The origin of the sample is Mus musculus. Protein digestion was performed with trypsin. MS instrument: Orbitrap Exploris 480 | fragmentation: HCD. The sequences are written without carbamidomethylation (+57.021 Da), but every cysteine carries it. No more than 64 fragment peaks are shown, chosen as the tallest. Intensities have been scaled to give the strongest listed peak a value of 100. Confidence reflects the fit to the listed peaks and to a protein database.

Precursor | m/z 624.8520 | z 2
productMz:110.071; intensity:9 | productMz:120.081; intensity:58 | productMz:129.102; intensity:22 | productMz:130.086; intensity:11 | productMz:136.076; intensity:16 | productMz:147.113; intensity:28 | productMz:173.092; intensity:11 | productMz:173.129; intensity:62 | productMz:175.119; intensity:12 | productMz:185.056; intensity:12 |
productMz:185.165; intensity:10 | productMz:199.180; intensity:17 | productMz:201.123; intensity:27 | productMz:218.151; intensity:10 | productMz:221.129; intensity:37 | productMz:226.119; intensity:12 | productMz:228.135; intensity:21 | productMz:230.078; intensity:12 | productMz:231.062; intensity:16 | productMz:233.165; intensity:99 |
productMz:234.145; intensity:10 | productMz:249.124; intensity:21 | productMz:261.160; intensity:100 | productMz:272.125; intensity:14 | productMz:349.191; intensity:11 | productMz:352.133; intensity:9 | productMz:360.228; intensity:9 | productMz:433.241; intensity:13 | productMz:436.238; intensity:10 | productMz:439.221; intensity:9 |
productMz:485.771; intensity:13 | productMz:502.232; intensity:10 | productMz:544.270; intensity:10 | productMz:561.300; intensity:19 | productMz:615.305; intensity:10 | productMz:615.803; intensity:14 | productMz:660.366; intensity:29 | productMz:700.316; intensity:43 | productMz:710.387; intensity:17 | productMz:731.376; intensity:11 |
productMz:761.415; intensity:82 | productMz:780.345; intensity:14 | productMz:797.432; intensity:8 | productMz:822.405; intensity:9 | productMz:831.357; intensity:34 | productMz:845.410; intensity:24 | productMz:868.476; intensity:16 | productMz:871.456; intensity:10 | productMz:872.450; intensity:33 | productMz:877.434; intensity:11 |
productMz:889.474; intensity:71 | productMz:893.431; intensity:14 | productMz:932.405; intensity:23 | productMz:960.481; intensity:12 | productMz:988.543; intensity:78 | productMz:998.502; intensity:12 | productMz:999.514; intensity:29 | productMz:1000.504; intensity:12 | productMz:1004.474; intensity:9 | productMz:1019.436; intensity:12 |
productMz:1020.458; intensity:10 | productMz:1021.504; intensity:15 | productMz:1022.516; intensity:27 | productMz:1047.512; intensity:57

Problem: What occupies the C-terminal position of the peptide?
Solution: Lysine, K.

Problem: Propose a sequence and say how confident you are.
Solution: FLVQTVQQASK, probability 99%

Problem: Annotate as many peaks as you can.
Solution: 147.11 is y1, 234.15 is y2, 433.24 is y4, 561.30 is y5, 660.37 is y6, 761.42 is y7, 889.47 is y8, 988.54 is y9, 261.16 is b2, 360.23 is b3, 129.10 is y1-H2O, 130.09 is y1-NH3, 544.27 is y5-NH3, 871.46 is y8-H2O, 872.45 is y8-NH3, 436.24 is y8-H2O++, 485.77 is y9-H2O++, 233.17 is a2, 173.13 is internal TV-CO, 201.12 is internal TV, 228.14 is internal VQ, 120.08 is Imm-F

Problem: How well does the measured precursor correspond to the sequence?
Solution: The computed m/z is 624.8510; the error is therefore +1.6 ppm.

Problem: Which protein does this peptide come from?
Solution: Latexin (Lxn, P70202), residues 32 to 42.

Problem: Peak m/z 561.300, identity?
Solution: The annotation at m/z 561.300 is y5, which stands for the last 5 residues (QQASK), charge 1+.